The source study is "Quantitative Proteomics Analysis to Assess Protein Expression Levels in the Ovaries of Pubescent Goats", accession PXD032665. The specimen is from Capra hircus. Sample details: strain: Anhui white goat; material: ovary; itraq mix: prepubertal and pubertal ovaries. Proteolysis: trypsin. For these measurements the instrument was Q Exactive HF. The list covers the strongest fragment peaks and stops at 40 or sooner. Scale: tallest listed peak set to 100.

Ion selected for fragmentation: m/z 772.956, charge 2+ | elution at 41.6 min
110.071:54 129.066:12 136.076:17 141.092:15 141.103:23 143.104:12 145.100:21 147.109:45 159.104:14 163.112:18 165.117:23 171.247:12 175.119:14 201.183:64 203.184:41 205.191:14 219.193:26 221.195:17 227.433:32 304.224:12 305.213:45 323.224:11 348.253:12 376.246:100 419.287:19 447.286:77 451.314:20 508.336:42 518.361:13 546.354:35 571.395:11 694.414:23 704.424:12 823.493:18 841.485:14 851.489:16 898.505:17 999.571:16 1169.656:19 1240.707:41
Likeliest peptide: [+304.2054]-AAVTGFWGK[+304.2054]
ID confidence: 99%
Formula: C59[13C]14H113N17[15N]2O17
Calculated monoisotopic mass: 1543.8972 Da
Cleavages seen: 8 of 8
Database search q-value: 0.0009
Measured neutral mass: 1543.897 Da
Residues whose order the peaks leave open: none
Marked peaks:
  451.314 y1
  508.336 y2
  694.414 y3
  841.485 y4
  898.505 y5
  1169.656 y8
  376.246 b1
  447.286 b2
  546.354 b3
  704.424 b5
  851.489 b6
  348.253 a1
  419.287 a2
  518.361 a3
  823.493 a6
  305.213 intact tag